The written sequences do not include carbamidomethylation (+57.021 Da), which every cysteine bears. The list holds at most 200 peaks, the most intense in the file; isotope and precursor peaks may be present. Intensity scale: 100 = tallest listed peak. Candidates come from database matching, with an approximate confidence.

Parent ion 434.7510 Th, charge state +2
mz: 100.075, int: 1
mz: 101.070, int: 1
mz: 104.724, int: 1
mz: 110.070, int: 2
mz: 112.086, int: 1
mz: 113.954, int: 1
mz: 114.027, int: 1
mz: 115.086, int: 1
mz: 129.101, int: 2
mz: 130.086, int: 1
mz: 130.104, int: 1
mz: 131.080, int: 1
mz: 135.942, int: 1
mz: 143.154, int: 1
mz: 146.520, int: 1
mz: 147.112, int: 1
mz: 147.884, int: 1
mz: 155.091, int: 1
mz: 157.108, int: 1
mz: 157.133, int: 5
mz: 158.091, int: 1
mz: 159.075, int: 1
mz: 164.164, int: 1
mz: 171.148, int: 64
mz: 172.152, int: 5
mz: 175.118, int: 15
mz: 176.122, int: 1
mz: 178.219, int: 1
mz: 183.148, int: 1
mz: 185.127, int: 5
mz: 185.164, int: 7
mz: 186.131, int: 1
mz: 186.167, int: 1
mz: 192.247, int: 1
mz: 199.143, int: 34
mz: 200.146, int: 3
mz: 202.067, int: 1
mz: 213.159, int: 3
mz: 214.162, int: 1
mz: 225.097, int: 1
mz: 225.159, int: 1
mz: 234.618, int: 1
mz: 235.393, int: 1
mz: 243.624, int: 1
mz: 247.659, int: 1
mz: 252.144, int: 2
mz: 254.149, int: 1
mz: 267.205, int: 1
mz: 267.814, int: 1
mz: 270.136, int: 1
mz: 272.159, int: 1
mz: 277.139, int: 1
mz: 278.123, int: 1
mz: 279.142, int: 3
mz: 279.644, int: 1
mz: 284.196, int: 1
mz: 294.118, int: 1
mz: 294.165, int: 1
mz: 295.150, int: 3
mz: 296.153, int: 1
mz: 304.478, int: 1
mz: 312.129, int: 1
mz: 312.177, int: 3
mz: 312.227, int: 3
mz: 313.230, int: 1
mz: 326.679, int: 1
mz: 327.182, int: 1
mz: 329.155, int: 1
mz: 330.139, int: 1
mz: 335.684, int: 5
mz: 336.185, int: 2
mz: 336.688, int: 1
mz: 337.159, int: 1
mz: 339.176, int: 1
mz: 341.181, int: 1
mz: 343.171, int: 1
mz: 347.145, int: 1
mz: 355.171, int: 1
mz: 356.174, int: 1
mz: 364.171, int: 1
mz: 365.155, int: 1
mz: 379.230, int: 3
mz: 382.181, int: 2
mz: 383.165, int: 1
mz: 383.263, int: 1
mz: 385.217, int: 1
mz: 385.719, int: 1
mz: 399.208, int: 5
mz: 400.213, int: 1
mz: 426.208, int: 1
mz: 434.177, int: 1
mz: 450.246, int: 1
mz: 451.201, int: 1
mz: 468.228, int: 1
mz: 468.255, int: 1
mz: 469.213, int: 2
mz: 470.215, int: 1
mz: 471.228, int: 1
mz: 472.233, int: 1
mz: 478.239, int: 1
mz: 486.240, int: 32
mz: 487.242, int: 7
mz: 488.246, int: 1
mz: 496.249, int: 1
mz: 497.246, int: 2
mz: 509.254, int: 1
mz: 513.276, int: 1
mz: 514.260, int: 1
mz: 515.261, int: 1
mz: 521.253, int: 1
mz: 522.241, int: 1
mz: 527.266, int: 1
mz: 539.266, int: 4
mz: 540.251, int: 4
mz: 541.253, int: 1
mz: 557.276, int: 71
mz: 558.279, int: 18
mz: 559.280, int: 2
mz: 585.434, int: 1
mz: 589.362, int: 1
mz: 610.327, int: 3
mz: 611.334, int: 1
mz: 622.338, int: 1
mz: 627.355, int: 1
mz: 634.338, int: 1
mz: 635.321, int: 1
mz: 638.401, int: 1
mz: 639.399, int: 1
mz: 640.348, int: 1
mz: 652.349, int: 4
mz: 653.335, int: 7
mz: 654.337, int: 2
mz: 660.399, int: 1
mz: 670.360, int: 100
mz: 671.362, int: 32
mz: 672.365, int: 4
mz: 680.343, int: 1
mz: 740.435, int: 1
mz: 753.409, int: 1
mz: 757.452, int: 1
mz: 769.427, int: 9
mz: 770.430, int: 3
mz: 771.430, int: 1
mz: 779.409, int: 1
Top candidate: VVIASSHR (prob. 0.99)
PTMs: none | Calculated monoisotopic mass: 867.4926 Da | Precursor error: -6.0 ppm | Explained intensity: 92% | Bonds covered: 7 of 7 | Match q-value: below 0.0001 | Protein match: GCN5-related N-acetyltransferase (Fjoh_3298, A5FEQ5) | Position in protein: 79-86 | Protein's organism: Flavobacterium johnsoniae
Peak labels: 175.118 (y1+) | 312.177 (y2+) | 399.208 (y3+) | 486.240 (y4+) | 243.624 (y4++) | 557.276 (y5+) | 279.142 (y5++) | 670.360 (y6+) | 335.684 (y6++) | 769.427 (y7+) | 385.217 (y7++) | 199.143 (b2+) | 312.227 (b3+) | 383.263 (b4+) | 157.108 (y1-H2O+) | 158.091 (y1-NH3+) | 294.165 (y2-H2O+) | 295.150 (y2-NH3+) | 382.181 (y3-NH3+) | 468.228 (y4-H2O+) | 469.213 (y4-NH3+) | 234.618 (y4-H2O++) | 539.266 (y5-H2O+) | 540.251 (y5-NH3+) | 270.136 (y5-H2O++) | 652.349 (y6-H2O+) | 653.335 (y6-NH3+) | 326.679 (y6-H2O++) | 171.148 (a2+) | 131.080 (int AS-CO) | 157.133 (int IA-CO) | 159.075 (int AS) | 185.127 (int IA) | 185.164 (int VI-CO) | 213.159 (int VI) | 225.097 (int SH) | 254.149 (int IAS-H2O) | 272.159 (int IAS) | 284.196 (int VIA) | 294.118 (int SSH-H2O) | 312.129 (int SSH) | 383.165 (int ASSH) | 110.070 (imm H) | 112.086 (imm R-NH3) | 172.152 (a2+ M+1) | 176.122 (y1+ M+1) | 186.131 (int IA M+1) | 186.167 (int VI-CO M+1) | 200.146 (b2+ M+1) | 214.162 (int VI M+1) | 279.644 (y5++ M+1) | 296.153 (y2-NH3+ M+1) | 313.230 (b3+ M+1) | 327.182 (y6-H2O++ M+1) | 336.185 (y6++ M+1) | 336.688 (y6++ M+2) | 385.719 (y7++ M+1) | 400.213 (y3+ M+1) | 470.215 (y4-NH3+ M+1) | 487.242 (y4+ M+1) | 488.246 (y4+ M+2) | 541.253 (y5-NH3+ M+1) | 558.279 (y5+ M+1) | 559.280 (y5+ M+2) | 654.337 (y6-NH3+ M+1) | 671.362 (y6+ M+1) | 672.365 (y6+ M+2) | 770.430 (y7+ M+1) | 771.430 (y7+ M+2)

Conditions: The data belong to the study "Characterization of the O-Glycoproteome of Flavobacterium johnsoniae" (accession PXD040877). The material is from Flavobacterium johnsoniae UW101. Digestion of the proteins employed trypsin. The mass spectrometer was Orbitrap Fusion Lumos.